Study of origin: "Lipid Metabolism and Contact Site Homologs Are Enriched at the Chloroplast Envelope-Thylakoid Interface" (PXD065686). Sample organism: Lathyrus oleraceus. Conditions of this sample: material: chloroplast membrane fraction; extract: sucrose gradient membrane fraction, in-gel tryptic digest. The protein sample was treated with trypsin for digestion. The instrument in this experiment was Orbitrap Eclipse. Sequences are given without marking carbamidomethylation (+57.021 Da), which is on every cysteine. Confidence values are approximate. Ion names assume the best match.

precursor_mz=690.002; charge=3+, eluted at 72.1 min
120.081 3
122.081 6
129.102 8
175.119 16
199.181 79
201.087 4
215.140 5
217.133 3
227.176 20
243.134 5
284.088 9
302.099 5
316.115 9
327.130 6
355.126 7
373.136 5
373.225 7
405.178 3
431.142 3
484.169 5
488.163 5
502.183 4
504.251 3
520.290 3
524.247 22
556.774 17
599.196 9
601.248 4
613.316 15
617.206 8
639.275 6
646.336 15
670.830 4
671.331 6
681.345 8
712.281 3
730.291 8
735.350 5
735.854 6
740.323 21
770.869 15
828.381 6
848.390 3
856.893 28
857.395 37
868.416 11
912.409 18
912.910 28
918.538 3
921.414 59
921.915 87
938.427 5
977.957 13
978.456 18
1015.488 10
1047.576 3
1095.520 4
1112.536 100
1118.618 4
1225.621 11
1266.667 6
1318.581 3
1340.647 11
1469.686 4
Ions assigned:
  175.119 y1
  524.247 y4
  639.275 y5
  740.323 y6
  868.416 y7
  1015.488 y8
  1112.536 y9
  556.774 y9^2+
  1225.621 y10
  613.316 y10^2+
  1340.647 y11
  670.830 y11^2+
  1469.686 y12
  735.350 y12^2+
  770.869 y13^2+
  828.381 y14^2+
  856.893 y15^2+
  921.414 y16^2+
  977.957 y17^2+
  227.176 b2
  1095.520 y9-17
  912.409 y16-18^2+
  199.181 a2
  201.087 int AE
  215.140 int IE-28
  243.134 int IE
  284.088 int EGD-18
  302.099 int EGD
  316.115 int DAE
  373.136 int EGDA
  373.225 int PFK
  431.142 int DAED
  120.081 imm(F)
  671.331 y11^2+ isotope
  735.854 y12^2+ isotope
  857.395 y15^2+ isotope
  912.910 y16-18^2+ isotope
  921.915 y16^2+ isotope
  978.456 y17^2+ isotope
Best hit: IIEGDAEDLPFKTDYADR
Confidence: high
PTMs: none; Molecular formula: C91H138N22O33; Stretches of unproven order: Y15-D17